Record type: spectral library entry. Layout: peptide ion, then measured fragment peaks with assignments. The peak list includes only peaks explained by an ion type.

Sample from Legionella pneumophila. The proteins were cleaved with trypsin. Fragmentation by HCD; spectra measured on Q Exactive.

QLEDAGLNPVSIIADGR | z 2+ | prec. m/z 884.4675
1) (102.06 50) Imm-E
2) (197.13 170) int(PV)
3) (214.16 231) a2
4) (224.14 70) b2-H2O
5) (225.12 110) b2-NH3
6) (232.14 415) y2
7) (242.15 181) b2
8) (245.08 80) int(ED)
9) (347.17 76) y3
10) (353.18 71) b3-H2O
11) (354.17 68) b3-NH3
12) (371.19 108) b3
13) (418.20 190) y4
14) (468.21 146) b4-H2O
15) (469.19 181) b4-NH3
16) (486.22 63) b4
17) (531.29 205) y5
18) (539.25 54) b5-H2O
19) (540.23 137) b5-NH3
20) (597.25 225) b6-NH3
21) (614.28 48) b6
22) (644.37 80) y6
23) (709.35 50) b7-H2O
24) (727.36 52) b7
25) (731.40 228) y7
26) (823.39 78) b8-H2O
27) (824.38 51) b8-NH3
28) (830.47 46) y8
29) (841.41 47) b8
30) (875.46 256) parent-H2O^2
31) (927.53 1000) y9
32) (1041.57 568) y10
33) (1154.65 107) y11
34) (1211.67 381) y12
35) (1282.71 139) y13
36) (1397.74 141) y14
37) (1526.78 135) y15
Conf.: confident